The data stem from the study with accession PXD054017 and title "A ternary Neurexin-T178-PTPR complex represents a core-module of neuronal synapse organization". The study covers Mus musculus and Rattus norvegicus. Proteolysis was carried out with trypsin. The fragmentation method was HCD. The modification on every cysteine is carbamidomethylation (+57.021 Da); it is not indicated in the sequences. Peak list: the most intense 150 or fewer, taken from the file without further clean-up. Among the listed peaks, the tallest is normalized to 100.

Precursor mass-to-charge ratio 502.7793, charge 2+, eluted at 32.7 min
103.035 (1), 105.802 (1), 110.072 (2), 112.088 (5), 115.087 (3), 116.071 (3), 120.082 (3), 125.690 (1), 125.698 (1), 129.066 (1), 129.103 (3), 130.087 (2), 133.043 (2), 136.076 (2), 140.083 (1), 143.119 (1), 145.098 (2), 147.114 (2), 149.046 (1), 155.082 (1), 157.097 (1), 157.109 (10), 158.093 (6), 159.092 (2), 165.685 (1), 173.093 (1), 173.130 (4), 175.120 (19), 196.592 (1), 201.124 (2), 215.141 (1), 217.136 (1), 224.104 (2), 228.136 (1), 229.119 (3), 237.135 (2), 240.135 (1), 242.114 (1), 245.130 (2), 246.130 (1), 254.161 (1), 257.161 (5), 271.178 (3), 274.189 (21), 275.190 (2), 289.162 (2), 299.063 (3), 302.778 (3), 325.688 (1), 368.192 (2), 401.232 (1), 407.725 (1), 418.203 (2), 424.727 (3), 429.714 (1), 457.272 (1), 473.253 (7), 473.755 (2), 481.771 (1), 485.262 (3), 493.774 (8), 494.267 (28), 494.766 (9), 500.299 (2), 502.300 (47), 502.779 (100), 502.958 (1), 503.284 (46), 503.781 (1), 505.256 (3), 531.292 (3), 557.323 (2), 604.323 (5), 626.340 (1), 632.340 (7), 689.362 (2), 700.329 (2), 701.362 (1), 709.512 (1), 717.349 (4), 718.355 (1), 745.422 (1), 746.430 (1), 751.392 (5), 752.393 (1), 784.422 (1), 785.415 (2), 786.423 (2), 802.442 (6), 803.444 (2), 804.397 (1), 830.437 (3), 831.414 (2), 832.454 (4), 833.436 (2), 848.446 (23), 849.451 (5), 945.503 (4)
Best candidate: RPFVGCLR, probability 99%
Formula: C44H73N15O10S
Mass error: +5.5 ppm
Intensity explained: 64%
Bonds covered: 7 of 7
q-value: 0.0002
Neutral mass: 1003.544 Da
Order taken from the database: none
Fragment matches:
| m/z | ion |
|---|---|
| 112.088 | Imm-R-NH3 |
| 120.082 | Imm-F |
| 129.103 | internal VG-CO |
| 133.043 | Imm-C(cam) |
| 157.097 | internal VG |
| 157.109 | y1-H2O+ |
| 158.093 | y1-NH3+ |
| 175.120 | y1+ |
| 217.136 | internal PF-CO |
| 237.135 | b2-NH3+ |
| 245.130 | internal PF |
| 254.161 | b2+ |
| 271.178 | y2-NH3+ |
| 401.232 | b3+ |
| 424.727 | y7++ |
| 493.774 | p-H2O++ |
| 494.267 | p-NH3++ |
| 494.766 | p-NH3++ isotope |
| 500.299 | b4+ |
| 502.779 | p++ |
| 503.284 | p++ isotope |
| 503.781 | p++ 2nd isotope |
| 505.256 | y4+ |
| 557.323 | b5+ |
| 604.323 | y5+ |
| 700.329 | b6-NH3+ |
| 717.349 | b6+ |
| 718.355 | b6+ isotope |
| 751.392 | y6+ |
| 752.393 | y6+ isotope |
| 802.442 | a7+ |
| 803.444 | a7+ isotope |
| 830.437 | b7+ |
| 831.414 | y7-NH3+ |
| 848.446 | y7+ |
| 849.451 | y7+ isotope |